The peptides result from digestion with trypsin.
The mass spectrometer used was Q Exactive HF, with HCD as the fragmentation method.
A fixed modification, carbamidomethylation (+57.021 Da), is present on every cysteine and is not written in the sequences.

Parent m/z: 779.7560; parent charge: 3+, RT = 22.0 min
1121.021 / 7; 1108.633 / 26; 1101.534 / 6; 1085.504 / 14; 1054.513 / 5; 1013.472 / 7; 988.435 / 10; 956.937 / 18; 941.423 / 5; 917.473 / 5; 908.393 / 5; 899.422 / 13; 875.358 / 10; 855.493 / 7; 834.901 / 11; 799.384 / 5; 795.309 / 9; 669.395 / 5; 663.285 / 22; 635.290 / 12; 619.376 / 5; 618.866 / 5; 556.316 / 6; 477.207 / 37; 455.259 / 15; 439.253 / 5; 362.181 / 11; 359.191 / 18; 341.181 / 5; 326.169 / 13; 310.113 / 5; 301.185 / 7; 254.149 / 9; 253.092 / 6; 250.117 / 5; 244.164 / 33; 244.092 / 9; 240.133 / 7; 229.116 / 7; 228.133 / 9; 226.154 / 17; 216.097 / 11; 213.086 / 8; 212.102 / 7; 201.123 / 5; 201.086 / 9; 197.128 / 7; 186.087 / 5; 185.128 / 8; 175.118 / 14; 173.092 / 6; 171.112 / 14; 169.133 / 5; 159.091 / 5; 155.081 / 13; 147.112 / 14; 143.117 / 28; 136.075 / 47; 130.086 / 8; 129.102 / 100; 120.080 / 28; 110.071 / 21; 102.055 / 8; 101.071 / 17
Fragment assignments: y1 +K 147.112, y2 +P 244.164, y4 +PN 455.259, y4++ 228.133, y6 +IT 669.395, y8 +SV 855.493, y11 +PGV 1108.633, y12++ +K 618.866, b3 +(pyro)-QIH 362.181, b4 +D 477.207, b5 +W 663.285, b7 +PD 875.358, b9 +LI 1101.534, y1-H2O 129.102, y1-NH3 130.086, y2-H2O 226.154, y3-NH3 341.181, a2 197.128, a5 635.290, int(PGV) 254.149, int(PDL) 326.169, int(PDLI) 439.253, Imm-Q 101.071, Imm-H 110.071, Imm-W 159.091
Top hit: (pyro)-QIHDWPDLIKPGVSVITPNPK
Assignment confidence: 0.50
Other possibilities: (pyro)-QIHDWPDLLKPGVSVITPNPK 0.50
Measured neutral mass: 2336.246 Da